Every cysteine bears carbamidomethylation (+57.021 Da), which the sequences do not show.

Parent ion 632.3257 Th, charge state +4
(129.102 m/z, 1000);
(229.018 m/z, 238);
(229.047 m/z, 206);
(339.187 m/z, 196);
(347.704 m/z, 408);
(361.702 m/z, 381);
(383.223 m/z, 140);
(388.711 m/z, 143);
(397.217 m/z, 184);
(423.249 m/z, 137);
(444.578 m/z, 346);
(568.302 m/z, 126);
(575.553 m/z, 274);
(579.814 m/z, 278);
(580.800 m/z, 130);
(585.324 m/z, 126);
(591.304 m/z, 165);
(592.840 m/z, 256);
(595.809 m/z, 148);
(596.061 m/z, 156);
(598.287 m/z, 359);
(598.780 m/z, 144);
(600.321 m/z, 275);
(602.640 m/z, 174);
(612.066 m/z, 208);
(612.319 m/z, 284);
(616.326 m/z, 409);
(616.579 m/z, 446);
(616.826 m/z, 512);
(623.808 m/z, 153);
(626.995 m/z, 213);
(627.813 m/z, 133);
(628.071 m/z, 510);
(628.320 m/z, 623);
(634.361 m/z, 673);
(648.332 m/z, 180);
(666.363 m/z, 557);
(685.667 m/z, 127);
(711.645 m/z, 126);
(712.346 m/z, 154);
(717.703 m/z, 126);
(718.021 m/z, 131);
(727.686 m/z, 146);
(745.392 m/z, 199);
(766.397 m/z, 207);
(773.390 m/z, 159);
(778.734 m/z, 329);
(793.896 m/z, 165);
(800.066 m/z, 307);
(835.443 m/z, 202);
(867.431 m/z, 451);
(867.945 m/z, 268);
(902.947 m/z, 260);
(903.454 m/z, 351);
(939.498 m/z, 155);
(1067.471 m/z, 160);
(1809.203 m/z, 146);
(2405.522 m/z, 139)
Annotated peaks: y(9)^2 568.30; y(11)^2 +PV 666.36; y(11)^3 444.58; y(15)^2 867.43; y(16)^2 +A 902.95; y(21)^3 800.07; b(6)^2 361.70; b(7)^2 +A 397.22; b(11)^2 598.29; y(11)-CH4SO^2 634.36; parent-CH4SO^4 616.33; parent-NH3^4 628.07; parent-CH4SO^4+i 616.58; parent-CH4SO^4+2i 616.83; parent-NH3^4+i 628.32; y(16)^2+i 903.45
Possible identities:
- KTVQQHAGETDPVTTM(ox)RAVRRE (prob. 90%)
Theoretical neutral mass: 2525.2769 Da
Share of listed intensity explained: 43%
Bond coverage: 5 of 21
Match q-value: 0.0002
From protein: Hydroxyacylglutathione hydrolase, mitochondrial (HAGH, Q16775)
Taxon: Homo sapiens
Observed mass: 2525.274 Da
Residues whose order the peaks leave open: T2-H6, G8-D11, P12-V13, T14-E22

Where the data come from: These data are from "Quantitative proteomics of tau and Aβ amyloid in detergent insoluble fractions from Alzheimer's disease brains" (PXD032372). The analysed material came from Homo sapiens. Conditions of this sample: material: frontal cortex; clinical group: Alzheimer's disease. Digestion was done with Lys-N. Note that the data were acquired on Orbitrap Eclipse with HCD fragmentation.